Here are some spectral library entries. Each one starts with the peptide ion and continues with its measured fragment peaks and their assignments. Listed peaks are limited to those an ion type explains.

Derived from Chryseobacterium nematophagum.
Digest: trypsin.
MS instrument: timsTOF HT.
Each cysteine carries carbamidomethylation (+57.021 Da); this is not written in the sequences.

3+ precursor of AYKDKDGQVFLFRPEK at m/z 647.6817
373.209(1) <y3>, 453.722(1) <b8++>, 478.228(1) <b4>, 529.310(3) <y4>, 659.359(2) <y5-NH3>
676.379(20) <y5>, 721.355(2) <b6>, 781.406(2) <y13-NH3++>, 789.462(21) <y6>, 844.954(1) <y14-H2O++>
889.407(4) <b8-NH3>, 906.433(6) <b8>, 936.533(30) <y7>, 977.510(8) <a9>, 988.481(2) <b9-NH3>
1005.503(8) <b9>, 1035.608(4) <y8>, 1124.579(5) <a10>, 1152.570(6) <b10>, 1220.684(3) <y10>
1237.661(2) <a11>, 1265.657(2) <b11>, 1335.711(2) <y11>, 1463.805(5) <y12>, 1560.812(2) <y13-H2O>
1568.833(2) <b13>, 1578.830(16) <y13>, 1688.904(4) <y14-H2O>, 1689.908(5) <y14-NH3>, 1706.929(28) <y14>
1794.919(3) <b15>, 1869.995(10) <y15>, 1941.030(100) <prec>
Reliability: 0.99

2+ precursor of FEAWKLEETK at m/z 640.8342
249.122(6) <a2>, 277.120(11) <b2>, 348.156(7) <b3>, 359.190(2) <y3-H2O>, 377.203(2) <y3>
499.300(2) <int AWKL>, 500.271(3) <int KLEE>, 506.247(15) <y4>, 601.322(2) <y5-H2O>, 619.330(27) <y5>
632.325(2) <prec-NH3++>, 662.329(3) <b5>, 729.423(3) <y6-H2O>, 730.393(2) <y6-NH3>, 747.424(39) <y6>
775.415(6) <b6>, 886.440(2) <b7-H2O>, 904.448(3) <b7>, 915.491(3) <y7-H2O>, 933.507(24) <y7>
986.530(3) <y8-H2O>, 1004.541(45) <y8>, 1033.500(6) <b8>, 1115.574(3) <y9-H2O>, 1133.582(27) <y9>
1134.534(3) <b9>, 1280.656(100) <prec>
Reliability: 0.99